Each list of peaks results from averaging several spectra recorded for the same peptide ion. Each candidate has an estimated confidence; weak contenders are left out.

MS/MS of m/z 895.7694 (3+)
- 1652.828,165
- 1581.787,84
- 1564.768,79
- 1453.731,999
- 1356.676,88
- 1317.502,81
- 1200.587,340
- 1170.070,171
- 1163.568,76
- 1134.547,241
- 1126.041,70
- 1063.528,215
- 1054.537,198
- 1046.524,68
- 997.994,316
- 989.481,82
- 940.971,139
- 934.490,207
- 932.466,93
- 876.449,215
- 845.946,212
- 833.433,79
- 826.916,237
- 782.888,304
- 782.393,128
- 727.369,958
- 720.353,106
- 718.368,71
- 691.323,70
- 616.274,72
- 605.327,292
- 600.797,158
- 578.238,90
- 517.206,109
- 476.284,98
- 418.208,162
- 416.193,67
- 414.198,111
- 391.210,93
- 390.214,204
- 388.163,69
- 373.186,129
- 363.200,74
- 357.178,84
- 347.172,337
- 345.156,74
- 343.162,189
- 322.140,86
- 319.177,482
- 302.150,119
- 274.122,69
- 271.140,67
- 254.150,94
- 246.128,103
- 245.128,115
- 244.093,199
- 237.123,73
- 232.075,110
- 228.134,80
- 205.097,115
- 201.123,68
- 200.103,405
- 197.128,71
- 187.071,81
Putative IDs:
#1 AAGFAC[Carbamidomethyl]LNEVAQPGVHETLDELTSR - 99%
Molecular formula: C114H181N33O40S
Theoretical neutral mass: 2684.2864 Da
Share of listed intensity explained: 88%
Backbone bonds with an ion: 19 of 24
Stretches of unproven order: A1-G3, G14-V15, T23-R25
Ion assignments: 363.200 [y3], 476.284 [y4], 605.327 [y5], 720.353 [y6], 833.433 [y7], 934.490 [y8], 1063.528 [y9], 1200.587 [y10], 600.797 [y10(2+)], 1356.676 [y12], 1453.731 [y13], 727.369 [y13(2+)], 1581.787 [y14], 1652.828 [y15], 826.916 [y15(2+)], 876.449 [y16(2+)], 940.971 [y17(2+)], 997.994 [y18(2+)], 1054.537 [y19(2+)], 1134.547 [y20(2+)], 1170.070 [y21(2+)], 200.103 [b3], 347.172 [b4], 418.208 [b5], 578.238 [b6], 691.323 [b7], 245.128 [y2-NH3], 718.368 [y13-H2O(2+)], 1564.768 [y14-NH3], 782.393 [y14-H2O(2+)], 782.888 [y14-NH3(2+)], 932.466 [y17-NH3(2+)], 989.481 [y18-NH3(2+)], 1126.041 [y20-NH3(2+)], 319.177 [a4], 390.214 [a5], 205.097 [int GF], 228.134 [int LN], 232.075 [int AC[Carbamidomethyl]], 244.093 [int NE], 246.128 [int C[Carbamidomethyl]L-CO], 254.150 [int PGV], 274.122 [int C[Carbamidomethyl]L], 343.162 [int NEV], 345.156 [int AC[Carbamidomethyl]L], 357.178 [int LNE], 388.163 [int C[Carbamidomethyl]LN], 391.210 [int PGVH], 414.198 [int NEVA], 517.206 [int C[Carbamidomethyl]LNE]

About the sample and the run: Derived from Escherichia coli. Ion dissociation was performed by HCD.